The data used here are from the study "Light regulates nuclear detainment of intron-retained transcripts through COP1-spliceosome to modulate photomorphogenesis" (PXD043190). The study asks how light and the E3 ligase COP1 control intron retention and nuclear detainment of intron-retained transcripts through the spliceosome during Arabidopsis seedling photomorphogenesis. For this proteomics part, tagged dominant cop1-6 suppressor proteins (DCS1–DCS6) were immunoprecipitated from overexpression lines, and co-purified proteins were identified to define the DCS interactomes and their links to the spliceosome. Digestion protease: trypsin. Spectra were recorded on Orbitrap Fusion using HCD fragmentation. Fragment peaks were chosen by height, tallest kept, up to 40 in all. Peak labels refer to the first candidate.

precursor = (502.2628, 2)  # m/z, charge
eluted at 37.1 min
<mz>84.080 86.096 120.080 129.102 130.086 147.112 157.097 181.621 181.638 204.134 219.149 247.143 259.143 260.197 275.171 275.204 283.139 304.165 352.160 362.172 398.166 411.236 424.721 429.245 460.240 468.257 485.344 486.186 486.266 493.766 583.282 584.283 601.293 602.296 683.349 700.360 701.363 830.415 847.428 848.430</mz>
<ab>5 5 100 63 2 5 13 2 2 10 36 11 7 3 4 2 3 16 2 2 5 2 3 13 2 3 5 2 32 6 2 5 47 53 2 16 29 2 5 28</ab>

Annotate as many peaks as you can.
imm F = 120.08, a2 = 129.10, y7 = 601.29, int. VF-CO = 219.15, y6 = 486.27, b3 = 304.17, y8 = 700.36, y5 = 429.25, b2 = 157.10, int. VF = 247.14, y2 = 204.13, imm K-NH3 = 84.08, y1 = 147.11, y9 = 847.43, y3 = 275.17, int. GPGA = 283.14, y7-H2O = 583.28, int. FVD = 362.17, y1-NH3 = 130.09

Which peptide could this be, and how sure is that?
GVFVDGPGAGK
Match probability: 99%
Next best: none in contention

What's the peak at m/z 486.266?
Peak at m/z 486.266, assigned y6: the last 6 residues (GPGAGK), charge 1+.

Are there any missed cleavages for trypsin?
None.

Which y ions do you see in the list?
y1, y2, y3, y5, y6, y7, y8 and y9.

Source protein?
Glyceraldehyde-3-phosphate dehydrogenase GAPB, chloroplastic (GAPB, P25857), residues 180 to 190; it is shared, with other genes numbering 2.